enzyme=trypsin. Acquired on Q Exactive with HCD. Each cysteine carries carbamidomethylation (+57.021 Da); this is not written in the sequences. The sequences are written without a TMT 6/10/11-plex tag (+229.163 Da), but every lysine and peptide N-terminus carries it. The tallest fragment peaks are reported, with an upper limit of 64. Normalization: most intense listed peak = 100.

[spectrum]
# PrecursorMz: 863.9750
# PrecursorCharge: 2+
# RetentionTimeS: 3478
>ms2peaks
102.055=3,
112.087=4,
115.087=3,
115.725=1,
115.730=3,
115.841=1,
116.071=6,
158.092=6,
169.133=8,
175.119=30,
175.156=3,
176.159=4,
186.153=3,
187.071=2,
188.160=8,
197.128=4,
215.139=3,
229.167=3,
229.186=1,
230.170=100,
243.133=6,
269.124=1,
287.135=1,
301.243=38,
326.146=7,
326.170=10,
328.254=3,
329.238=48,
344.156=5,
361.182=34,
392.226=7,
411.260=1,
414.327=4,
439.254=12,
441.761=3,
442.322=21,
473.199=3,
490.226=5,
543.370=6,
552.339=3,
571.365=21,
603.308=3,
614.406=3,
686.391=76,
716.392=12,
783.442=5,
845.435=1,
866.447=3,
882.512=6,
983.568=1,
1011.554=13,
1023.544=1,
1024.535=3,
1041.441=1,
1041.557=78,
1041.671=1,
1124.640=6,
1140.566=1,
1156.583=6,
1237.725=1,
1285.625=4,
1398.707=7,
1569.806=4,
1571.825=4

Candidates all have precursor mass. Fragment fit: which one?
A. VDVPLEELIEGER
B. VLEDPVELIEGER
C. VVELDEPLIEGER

B

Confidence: secure, 99%
Fragment ions:
immonium E 102.055
immonium R-NH3 112.087
y1-NH3 158.092
internal PV-CO 169.133
y1 175.119
internal EG 187.071
internal PV 197.128
internal LE-CO 215.139
tag ion 230.170
internal LE 243.133
y2-NH3 287.135
a1 301.243
internal PVE 326.170
b1 329.238
y3-NH3 344.156
y3 361.182
a2 414.327
internal PVEL 439.254
b2 442.322
y4-NH3 473.199
y4 490.226
a3 543.370
internal PVELI 552.339
b3 571.365
y5 603.308
b4 686.391
y6 716.392
b5 783.442
y7 845.435
b6 882.512
b7 1011.554
y9-H2O 1023.544
y9-NH3 1024.535
y9 1041.557
b8 1124.640
y10 1156.583
b9 1237.725
y11 1285.625
y12 1398.707